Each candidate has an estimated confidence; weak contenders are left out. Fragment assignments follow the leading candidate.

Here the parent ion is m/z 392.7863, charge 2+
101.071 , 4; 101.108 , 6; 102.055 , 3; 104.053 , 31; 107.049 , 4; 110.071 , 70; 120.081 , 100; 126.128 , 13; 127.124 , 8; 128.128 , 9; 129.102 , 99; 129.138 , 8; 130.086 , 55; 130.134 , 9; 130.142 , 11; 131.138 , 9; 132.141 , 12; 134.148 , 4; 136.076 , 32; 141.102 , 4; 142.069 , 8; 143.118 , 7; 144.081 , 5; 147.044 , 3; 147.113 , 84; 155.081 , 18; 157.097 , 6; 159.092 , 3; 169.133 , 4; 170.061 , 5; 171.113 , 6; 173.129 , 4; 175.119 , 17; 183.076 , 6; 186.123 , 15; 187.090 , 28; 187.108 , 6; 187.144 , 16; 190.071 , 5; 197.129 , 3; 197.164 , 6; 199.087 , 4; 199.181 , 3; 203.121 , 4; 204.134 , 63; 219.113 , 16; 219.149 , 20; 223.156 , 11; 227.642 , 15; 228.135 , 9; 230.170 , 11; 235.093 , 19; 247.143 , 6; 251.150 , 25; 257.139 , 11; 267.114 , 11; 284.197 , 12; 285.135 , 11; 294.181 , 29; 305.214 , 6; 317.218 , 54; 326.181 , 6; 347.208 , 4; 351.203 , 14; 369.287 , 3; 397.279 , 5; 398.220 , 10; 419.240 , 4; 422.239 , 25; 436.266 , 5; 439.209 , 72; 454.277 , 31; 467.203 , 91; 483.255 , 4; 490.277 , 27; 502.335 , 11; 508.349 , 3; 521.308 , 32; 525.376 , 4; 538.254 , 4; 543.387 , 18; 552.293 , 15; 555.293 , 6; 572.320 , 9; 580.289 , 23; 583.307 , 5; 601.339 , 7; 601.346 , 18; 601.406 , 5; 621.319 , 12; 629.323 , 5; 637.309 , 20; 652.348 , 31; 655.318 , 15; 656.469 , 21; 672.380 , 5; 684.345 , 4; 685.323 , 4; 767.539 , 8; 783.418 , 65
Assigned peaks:
y1+ +K	147.11
y5+	543.39
y6+ +L	656.47
b5+	525.38
y1-H2O+	129.10
y1-NH3+	130.09
b5-NH3+	508.35
a1+	101.11
Possible sequences:
1. KLGLLLK [0.90]
Calculated mass: 783.5582 Da; Precursor mass error: -0.2 ppm; Share of listed intensity explained: 17%; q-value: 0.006; Stretches of unproven order: G3-L5

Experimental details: The analysed material came from Mus musculus. The sample: material: testis; genotype: Dnali1 knockout; treatment: anti-DNALI1 immunoprecipitation; extract: anti-DNALI1 immunoprecipitate; method: Orbitrap Fusion HCD DDA. The digestion used trypsin. The software merged each recognised isotope cluster into one peak at charge 1.